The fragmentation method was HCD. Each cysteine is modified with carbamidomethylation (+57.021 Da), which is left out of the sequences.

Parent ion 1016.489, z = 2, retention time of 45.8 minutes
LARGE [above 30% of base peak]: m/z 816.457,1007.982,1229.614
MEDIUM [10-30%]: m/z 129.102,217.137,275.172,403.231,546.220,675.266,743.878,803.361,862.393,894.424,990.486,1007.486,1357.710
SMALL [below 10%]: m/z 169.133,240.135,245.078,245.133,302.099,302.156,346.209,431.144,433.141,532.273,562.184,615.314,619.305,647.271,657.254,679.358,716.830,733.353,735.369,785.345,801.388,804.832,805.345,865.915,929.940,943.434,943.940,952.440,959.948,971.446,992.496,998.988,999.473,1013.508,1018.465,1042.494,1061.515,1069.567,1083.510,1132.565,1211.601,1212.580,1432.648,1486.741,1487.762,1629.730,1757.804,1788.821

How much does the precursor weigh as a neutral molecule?
M = (m/z − 1.00728) × 2 = 2030.963 Da.

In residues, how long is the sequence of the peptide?
It contains 20 residues.

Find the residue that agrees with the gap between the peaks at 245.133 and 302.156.
Spacing 57.023 -> glycine (G), residue mass 57.021.

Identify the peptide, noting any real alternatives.
* LMGEDEKPAAKENSEGAGAK - confident, 99%

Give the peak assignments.
y_1-H2O+: 129.102
a_2+: 217.137
int(PAA): 240.135
int(ED): 245.078
b_2+: 245.133
y_3+: 275.172
int(GED): 302.099
b_3+: 302.156
y_4+: 346.209
y_5+: 403.231
int(GEDE): 431.144
int(MGED): 433.141
y_6+: 532.273
b_5+: 546.220
y_13++: 615.314
y_7+: 619.305
a_6+: 647.271
b_6-H2O+: 657.254
b_6+: 675.266
y_14++: 679.358
y_8+: 733.353
y_15-NH3++: 735.369
y_15++: 743.878
b_7-H2O+: 785.345
y_16++: 801.388
b_7+: 803.361
y_9+: 862.393
y_17++: 865.915
y_18++: 894.424
b_19++: 943.434
b_19++ 13C: 943.940
y_19++: 959.948
b_9+: 971.446
y_10+: 990.486
p-H2O++: 1007.486
p-NH3++: 1007.982
b_10+: 1042.494
y_11+: 1061.515
y_12+: 1132.565
y_13-H2O+: 1211.601
y_13-NH3+: 1212.580
y_13+: 1229.614
y_14+: 1357.710
y_15+: 1486.741
b_15+: 1629.730
b_17+: 1757.804